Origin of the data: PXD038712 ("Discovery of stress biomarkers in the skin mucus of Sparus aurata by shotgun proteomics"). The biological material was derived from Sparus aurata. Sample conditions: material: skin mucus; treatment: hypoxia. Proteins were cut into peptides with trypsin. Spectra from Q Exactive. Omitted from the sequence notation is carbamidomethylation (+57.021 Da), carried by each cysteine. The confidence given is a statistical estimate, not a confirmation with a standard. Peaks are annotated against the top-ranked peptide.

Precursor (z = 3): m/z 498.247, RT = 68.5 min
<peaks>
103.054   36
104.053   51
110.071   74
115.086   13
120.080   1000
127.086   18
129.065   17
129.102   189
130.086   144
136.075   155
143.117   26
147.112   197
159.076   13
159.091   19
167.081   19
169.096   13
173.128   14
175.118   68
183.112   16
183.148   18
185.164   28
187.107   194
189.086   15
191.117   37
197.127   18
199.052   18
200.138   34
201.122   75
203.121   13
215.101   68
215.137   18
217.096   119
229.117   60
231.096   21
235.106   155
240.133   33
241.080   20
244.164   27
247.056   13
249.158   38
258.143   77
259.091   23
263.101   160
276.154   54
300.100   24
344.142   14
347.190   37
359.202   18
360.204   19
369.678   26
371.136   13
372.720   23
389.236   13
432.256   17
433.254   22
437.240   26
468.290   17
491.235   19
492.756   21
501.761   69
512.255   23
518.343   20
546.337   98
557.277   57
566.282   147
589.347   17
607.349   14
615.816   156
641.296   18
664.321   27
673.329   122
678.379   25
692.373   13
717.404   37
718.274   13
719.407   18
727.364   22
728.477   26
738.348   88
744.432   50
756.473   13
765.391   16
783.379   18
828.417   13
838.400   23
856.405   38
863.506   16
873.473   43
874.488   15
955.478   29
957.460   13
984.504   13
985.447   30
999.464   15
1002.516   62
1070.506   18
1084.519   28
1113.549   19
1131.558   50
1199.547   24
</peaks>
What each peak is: y1 +K at 147.112; y2 +E at 276.154; y3 +A at 347.190; y7 at 744.432; y7(2+) at 372.720; y8 +E at 873.473; y8(2+) at 437.240; y9 +E at 1002.516; y9(2+) at 501.761; y10 +E at 1131.558; y10(2+) at 566.282; y11(2+) +V at 615.816; y12(2+) +D at 673.329; b2 +FD at 263.101; y1-H2O at 129.102; y1-NH3 at 130.086; y2-H2O at 258.143; y9-H2O at 984.504; y9-H2O(2+) at 492.756; y10-H2O at 1113.549; y10-H2O(2+) at 557.277; y12-H2O(2+) at 664.321; a2 at 235.106; internal DV-CO at 187.107; internal VE-CO at 201.122; internal DV at 215.101; internal VE at 229.117; internal EE-CO at 231.096; internal EE-H2O at 241.080; internal EE at 259.091; internal DVE at 344.142; imm(F) at 120.080
Ranking:
* FDVEEEGRALAEK (firm, 99%)
Molecular formula: C64H101N17O24; Backbone bonds with an ion: 9 of 12; Protein: GCN1 activator of EIF2AK4 (GCN1, A0A671VTA2); Organism: Sparus aurata; Order not shown by the fragments: G7-L10